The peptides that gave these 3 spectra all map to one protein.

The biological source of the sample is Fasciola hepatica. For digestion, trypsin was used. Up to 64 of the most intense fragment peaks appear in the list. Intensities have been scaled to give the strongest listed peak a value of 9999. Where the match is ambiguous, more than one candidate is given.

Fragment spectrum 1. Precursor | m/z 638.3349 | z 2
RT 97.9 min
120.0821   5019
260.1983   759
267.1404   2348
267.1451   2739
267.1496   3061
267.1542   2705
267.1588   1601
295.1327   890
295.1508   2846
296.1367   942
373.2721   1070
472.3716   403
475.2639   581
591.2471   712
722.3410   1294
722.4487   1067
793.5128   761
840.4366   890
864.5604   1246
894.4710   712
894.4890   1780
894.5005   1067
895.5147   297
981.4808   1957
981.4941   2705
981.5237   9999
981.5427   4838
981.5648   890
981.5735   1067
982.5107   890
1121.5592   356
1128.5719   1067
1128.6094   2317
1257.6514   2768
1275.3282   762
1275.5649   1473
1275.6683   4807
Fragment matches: 981.52 y9, 120.08 Imm-F, 1275.67 precursor, 267.15 a2, 295.15 b2, 1128.61 y10, 894.49 y8, 722.45 y6, 260.20 y2
First choice: FFSGDSYVILK, probability 99%

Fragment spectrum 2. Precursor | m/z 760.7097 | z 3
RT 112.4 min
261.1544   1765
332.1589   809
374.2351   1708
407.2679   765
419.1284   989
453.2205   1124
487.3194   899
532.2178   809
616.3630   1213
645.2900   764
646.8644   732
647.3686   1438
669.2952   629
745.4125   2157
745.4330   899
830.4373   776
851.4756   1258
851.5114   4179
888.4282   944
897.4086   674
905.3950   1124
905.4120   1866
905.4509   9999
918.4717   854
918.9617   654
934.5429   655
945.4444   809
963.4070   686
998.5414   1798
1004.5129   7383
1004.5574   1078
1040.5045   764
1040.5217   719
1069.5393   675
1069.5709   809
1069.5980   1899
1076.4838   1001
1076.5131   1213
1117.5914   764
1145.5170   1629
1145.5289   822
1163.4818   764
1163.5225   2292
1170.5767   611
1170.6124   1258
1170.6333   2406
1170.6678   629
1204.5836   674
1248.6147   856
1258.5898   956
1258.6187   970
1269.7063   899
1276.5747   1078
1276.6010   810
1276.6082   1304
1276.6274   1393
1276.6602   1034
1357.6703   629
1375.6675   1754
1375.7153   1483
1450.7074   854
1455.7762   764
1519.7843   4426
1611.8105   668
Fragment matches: 905.45 y7, 1004.51 y8, 1163.52 b11, 745.41 y6, 261.15 y2, 1375.67 b13, 374.24 y3, 1145.52 b11-H2O, 1276.61 b12, 616.36 y5, 453.22 y7++, 1076.48 b10, 1258.59 b12-H2O, 888.43 y7-NH3, 487.32 y4, 1248.61 a12, 918.47 y16++, 1450.71 y12, 532.22 b5, 945.44 b9, 830.44 b8, 1040.50 y18++, 1117.59 y9, 897.41 b16++, 1357.67 b13-H2O
First choice: LSDESGKLDMSLVC(+57.02)EEILNK, probability 99%
Probable co-eluting peptide: YSVTAM(+15.99)PTFVFIK [z=2] - 407.27 y3, 669.30 b6, 998.54 y8, 1069.57 y9

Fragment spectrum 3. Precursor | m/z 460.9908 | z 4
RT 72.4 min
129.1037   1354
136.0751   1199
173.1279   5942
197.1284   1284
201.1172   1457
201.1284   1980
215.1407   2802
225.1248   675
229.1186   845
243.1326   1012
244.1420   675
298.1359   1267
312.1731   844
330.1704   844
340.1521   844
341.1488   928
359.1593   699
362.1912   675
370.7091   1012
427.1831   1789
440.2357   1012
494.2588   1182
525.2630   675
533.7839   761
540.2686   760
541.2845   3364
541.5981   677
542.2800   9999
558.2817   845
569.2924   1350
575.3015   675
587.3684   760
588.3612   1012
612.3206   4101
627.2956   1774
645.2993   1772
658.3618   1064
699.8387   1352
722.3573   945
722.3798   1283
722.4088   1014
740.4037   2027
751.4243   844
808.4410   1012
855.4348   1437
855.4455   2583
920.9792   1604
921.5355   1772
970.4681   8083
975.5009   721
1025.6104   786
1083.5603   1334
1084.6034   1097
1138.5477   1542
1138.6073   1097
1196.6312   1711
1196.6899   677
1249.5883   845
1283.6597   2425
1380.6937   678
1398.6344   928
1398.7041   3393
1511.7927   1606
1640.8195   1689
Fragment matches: 542.28 y9++, 970.47 y8, 173.13 a2, 612.32 y5, 1398.70 y12, 541.28 y4, 215.14 EL-CO internal, 855.45 y7, 1283.66 y11, 740.40 y6, 627.30 b6-H2O, 645.30 b6, 1196.63 y10, 1640.82 y14, 1511.79 y13, 699.84 y12++, 1083.56 y9, 722.41 y6-H2O, 243.13 EL internal, 370.71 y6++, 440.24 y3, 229.12 VE internal, 558.28 b5, 312.17 y2, 330.17 b3, 540.27 b5-H2O, 1380.69 y12-H2O, 225.12 EL-H2O internal
First choice: TVELDSLLDDKATQHR, probability 99%

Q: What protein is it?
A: Actin regulatory protein CAP-G (D915_001001, A0A2H1CU16).

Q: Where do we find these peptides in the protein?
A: FFSGDSYVILK (71-81), TVELDSLLDDKATQHR (113-128), LSDESGKLDMSLVCEEILNK (277-296).

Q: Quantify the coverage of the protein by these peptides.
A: The sequence coverage is 47 of 364 residues, equal to 13%.